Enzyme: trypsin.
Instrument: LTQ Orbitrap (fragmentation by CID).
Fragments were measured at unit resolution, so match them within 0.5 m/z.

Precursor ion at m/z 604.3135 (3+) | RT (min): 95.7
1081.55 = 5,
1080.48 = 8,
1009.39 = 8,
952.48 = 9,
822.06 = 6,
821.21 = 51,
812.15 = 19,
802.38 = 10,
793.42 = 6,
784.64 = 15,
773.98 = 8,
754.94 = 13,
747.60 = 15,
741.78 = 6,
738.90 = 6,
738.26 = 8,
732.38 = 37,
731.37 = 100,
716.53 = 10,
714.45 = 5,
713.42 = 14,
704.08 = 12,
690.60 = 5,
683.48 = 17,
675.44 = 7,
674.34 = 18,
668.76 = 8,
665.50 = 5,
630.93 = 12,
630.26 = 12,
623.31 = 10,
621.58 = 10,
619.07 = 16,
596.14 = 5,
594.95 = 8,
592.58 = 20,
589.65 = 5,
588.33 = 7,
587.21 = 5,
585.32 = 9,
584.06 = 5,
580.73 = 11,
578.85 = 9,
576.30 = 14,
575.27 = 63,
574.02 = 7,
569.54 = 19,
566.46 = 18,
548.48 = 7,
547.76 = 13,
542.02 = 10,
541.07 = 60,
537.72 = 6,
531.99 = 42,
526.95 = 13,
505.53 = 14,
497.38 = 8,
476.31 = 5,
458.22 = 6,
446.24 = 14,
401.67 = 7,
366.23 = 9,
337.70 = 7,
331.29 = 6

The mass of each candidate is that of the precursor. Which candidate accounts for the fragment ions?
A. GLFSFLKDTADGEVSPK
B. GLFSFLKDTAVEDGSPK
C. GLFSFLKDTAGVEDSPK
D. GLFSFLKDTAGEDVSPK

It is C, GLFSFLKDTAGVEDSPK.

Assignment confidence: 99%
Interpreted peaks: 331.29 is y3, 337.70 is y6++, 366.23 is y7++, 401.67 is y8++, 446.24 is y4, 505.53 is b9++, 531.99 is b10-H2O++, 541.07 is b10++, 547.76 is y15+++, 569.54 is b11++, 574.02 is y11++, 575.27 is y5, 576.30 is y5 iso1, 619.07 is b12++, 630.26 is y12++, 665.50 is b6, 674.34 is y6, 675.44 is y6 iso1, 683.48 is b13++, 704.08 is y13++, 713.42 is y7-H2O, 714.45 is y7-H2O iso1, 731.37 is y7, 732.38 is y7 iso1, 747.60 is y14++, 784.64 is b15++, 793.42 is b7, 802.38 is y8, 821.21 is y15++, 1009.39 is b9, 1080.48 is b10, 1081.55 is b10 iso1